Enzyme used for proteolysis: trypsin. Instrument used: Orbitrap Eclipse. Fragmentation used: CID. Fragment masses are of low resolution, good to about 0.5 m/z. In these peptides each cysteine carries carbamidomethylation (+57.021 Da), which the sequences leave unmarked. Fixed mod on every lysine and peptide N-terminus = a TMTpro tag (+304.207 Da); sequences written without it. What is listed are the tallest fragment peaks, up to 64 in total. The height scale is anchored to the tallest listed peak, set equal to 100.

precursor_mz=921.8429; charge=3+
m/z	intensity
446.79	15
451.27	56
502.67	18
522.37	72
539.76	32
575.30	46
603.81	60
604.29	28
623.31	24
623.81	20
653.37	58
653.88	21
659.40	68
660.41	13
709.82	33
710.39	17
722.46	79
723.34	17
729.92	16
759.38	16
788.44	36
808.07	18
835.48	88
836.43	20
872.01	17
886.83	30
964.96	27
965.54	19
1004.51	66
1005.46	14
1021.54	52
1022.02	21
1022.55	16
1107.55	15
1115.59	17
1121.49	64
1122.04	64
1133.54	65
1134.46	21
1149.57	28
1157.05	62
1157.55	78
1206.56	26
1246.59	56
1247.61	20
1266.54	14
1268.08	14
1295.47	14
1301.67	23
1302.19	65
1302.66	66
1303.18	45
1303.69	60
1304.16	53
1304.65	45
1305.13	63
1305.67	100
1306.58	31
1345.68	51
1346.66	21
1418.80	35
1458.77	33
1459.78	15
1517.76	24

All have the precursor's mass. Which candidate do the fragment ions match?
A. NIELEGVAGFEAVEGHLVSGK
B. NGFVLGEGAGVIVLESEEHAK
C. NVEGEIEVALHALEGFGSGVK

The answer is B. Matches among the b and y ions: 3 for A, 26 for B and 3 for C.

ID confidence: 99%
Fragment annotation: y1 = 451.27; y2 = 522.37; y3 = 659.40; y4 = 788.44; y6 = 1004.51; y7 = 1133.54; y8 = 1246.59; y8++ = 623.81; y9 = 1345.68; y10 = 1458.77; y10++ = 729.92; y12++ = 808.07; y16++ = 964.96; y17++ = 1022.02; b3 = 623.31; b4 = 722.46; b5 = 835.48; b6++ = 446.79; b9 = 1149.57; b10 = 1206.56; b10++ = 603.81; b11 = 1305.67; b11++ = 653.37; b12 = 1418.80; b12++ = 709.82; b13 = 1517.76; b13++ = 759.38; b19++ = 1122.04; b20++ = 1157.55; y7-H2O = 1115.59; y3 isotope = 660.41; b4 isotope = 723.34; b5 isotope = 836.43; y6 isotope = 1005.46; y7 isotope = 1134.46; y8 isotope = 1247.61; b11 isotope = 1306.58; y9 isotope = 1346.66; y10 isotope = 1459.78